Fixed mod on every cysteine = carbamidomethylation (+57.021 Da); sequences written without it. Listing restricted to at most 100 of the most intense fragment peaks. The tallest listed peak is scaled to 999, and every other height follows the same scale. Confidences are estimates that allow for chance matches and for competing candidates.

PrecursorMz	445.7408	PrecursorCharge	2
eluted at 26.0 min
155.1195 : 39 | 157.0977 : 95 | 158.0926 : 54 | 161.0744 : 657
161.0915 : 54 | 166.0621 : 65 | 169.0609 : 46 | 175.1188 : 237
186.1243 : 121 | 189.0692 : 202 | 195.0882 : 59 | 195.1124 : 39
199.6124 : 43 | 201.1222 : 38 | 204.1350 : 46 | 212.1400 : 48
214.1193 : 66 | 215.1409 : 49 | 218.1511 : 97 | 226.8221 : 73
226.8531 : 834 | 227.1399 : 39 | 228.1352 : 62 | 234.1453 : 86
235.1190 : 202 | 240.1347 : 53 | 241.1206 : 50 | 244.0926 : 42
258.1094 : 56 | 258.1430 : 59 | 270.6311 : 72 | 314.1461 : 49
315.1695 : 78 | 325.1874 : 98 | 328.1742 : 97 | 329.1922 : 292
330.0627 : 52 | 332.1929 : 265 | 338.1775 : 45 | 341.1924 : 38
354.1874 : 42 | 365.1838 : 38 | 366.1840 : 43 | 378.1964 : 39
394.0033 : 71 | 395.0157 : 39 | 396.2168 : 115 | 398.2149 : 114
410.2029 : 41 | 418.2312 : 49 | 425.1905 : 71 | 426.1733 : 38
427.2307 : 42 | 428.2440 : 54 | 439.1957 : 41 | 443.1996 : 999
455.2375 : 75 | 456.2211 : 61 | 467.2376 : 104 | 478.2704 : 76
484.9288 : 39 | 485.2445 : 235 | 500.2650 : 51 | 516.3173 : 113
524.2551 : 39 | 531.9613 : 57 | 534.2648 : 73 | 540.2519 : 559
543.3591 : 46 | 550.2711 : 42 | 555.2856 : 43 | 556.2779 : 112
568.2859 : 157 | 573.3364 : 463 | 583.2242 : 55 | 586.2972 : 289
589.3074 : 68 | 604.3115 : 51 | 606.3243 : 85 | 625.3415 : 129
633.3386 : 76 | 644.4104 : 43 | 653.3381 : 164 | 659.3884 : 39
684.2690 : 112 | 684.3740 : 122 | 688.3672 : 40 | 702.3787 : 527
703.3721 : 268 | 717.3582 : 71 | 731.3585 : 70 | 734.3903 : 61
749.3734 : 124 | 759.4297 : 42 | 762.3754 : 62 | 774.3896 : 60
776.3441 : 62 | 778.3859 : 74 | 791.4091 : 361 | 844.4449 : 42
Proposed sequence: VGQQLMSK (good)
Modifications: none
Chemical formula: C37H67N11O12S
Error: -2.3 ppm
Share of listed intensity explained: 8%
Protein's organism: Escherichia coli
Precursor neutral mass: 889.467 Da
Order not fixed by the main ion series: S7-K8
Peak labels: y2 234.1453; y3 365.1838; y4 478.2704; y5 606.3243; y6 734.3903; y7 791.4091; b2 157.0977; y5-NH3 589.3074; y6-NH3 717.3582; y7-NH3 774.3896
Probably co-isolated: GMEGAINAK/2 at m/z 445.72, with b2 189.0692; y2 218.1511; y3 332.1929; y5 516.3173; y6 573.3364; y7 702.3787

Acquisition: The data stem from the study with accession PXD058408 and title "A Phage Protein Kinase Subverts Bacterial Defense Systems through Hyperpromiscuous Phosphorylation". Taxonomy: Escherichia coli. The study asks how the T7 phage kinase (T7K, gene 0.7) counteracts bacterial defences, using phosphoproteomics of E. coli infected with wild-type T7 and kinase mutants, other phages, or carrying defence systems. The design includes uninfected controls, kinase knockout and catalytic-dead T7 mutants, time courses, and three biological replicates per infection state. Sample conditions: material: cells. Digestion of the proteins employed trypsin. Note that fragmentation was by HCD.